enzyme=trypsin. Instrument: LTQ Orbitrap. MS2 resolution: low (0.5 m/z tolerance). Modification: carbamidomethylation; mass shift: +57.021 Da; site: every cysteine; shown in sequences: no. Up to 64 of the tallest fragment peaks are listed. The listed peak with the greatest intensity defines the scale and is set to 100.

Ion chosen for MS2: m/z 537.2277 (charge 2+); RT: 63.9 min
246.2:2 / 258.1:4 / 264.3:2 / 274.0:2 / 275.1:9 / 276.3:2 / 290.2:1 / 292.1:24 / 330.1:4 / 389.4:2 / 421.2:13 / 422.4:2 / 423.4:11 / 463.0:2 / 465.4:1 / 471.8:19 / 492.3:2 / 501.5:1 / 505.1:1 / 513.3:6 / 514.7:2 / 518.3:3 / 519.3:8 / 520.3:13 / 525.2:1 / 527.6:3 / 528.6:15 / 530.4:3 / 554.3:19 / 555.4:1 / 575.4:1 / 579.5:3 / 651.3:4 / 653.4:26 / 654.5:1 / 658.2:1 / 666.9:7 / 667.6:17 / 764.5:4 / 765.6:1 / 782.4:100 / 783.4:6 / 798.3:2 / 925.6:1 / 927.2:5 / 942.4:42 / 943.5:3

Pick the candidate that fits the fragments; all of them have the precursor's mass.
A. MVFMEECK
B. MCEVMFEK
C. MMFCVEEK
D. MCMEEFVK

Answer: B

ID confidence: 0.99
Peaks accounted for: 782.4 is y6, 942.4 is y7, 653.4 is y5, 292.1 is b2, 554.3 is y4, 471.8 is y7²⁺, 520.3 is b4, 421.2 is b3, 423.4 is y3, 275.1 is b2-NH3, 783.4 is y6 13C, 764.5 is y6-H2O, 258.1 is y2-H2O, 651.3 is b5, 943.5 is y7 13C, 492.3 is a4, 798.3 is b6, 264.3 is a2, 654.5 is y5 13C, 765.6 is y6-H2O 13C, 555.4 is y4 13C